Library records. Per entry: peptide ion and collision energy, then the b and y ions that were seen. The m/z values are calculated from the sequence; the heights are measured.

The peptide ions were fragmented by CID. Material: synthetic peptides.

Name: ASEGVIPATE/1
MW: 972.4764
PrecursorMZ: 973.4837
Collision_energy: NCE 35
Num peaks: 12
345.140 50 b(4)
417.198 999 y(4)
444.209 90 b(5)
530.282 210 y(5)
557.293 290 b(6)
629.350 10 y(6)
654.346 40 b(7)
686.372 30 y(7)
725.383 230 b(8)
815.415 40 y(8)
826.430 310 b(9)
902.447 80 y(9)

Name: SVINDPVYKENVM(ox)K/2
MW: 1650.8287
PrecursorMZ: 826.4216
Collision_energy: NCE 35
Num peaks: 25
294.148 67 y(2)
300.192 33 b(3)
507.260 100 y(4)
529.262 300 b(5)
562.294 166 y(9)²⁺
619.808 67 y(10)²⁺
626.314 33 b(6)
636.302 166 y(5)
676.829 233 y(11)²⁺
679.851 33 b(12)²⁺
725.383 100 b(7)
733.371 400 y(12)²⁺
753.369 33 b(13)²⁺
764.397 333 y(6)
782.906 133 y(13)²⁺
888.446 100 b(8)
927.460 233 y(7)
1026.529 67 y(8)
1123.582 999 y(9)
1145.584 133 b(10)
1238.609 133 y(10)
1259.627 67 b(11)
1352.651 133 y(11)
1358.695 166 b(12)
1505.730 33 b(13)

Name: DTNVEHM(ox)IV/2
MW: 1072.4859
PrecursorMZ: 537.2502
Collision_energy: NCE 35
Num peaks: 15
217.082 42 b(2)
231.170 21 y(2)
331.125 64 b(3)
422.169 128 b(7)²⁺
429.213 85 y(7)²⁺
430.193 234 b(4)
478.711 999 b(8)²⁺
479.737 446 y(8)²⁺
515.265 149 y(4)
559.236 42 b(5)
644.307 340 y(5)
743.376 106 y(6)
843.330 170 b(7)
857.419 149 y(7)
956.414 425 b(8)

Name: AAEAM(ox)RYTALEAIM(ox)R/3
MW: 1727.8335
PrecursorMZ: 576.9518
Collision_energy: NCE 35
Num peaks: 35
175.119 31 y(1)
272.124 31 b(3)
318.163 31 y(5)²⁺
322.154 154 y(2)
323.652 31 b(6)²⁺
343.161 31 b(4)
374.705 230 y(6)²⁺
405.184 77 b(7)²⁺
410.223 77 y(7)²⁺
435.238 492 y(3)
455.708 292 b(8)²⁺
460.747 31 y(8)²⁺
490.197 31 b(5)
491.227 584 b(9)²⁺
506.276 768 y(4)
542.279 15 y(9)²⁺
547.769 522 b(10)²⁺
612.290 860 b(11)²⁺
620.329 77 y(10)²⁺
635.318 999 y(5)
646.298 31 b(6)
647.808 753 b(12)²⁺
693.847 246 y(11)²⁺
704.350 169 b(13)²⁺
729.366 338 y(12)²⁺
748.402 353 y(6)
777.868 230 b(14)²⁺
793.887 569 y(13)²⁺
809.361 61 b(7)
819.439 277 y(7)
829.405 31 y(14)²⁺
910.409 108 b(8)
920.487 77 y(8)
981.446 246 b(9)
1094.530 46 b(10)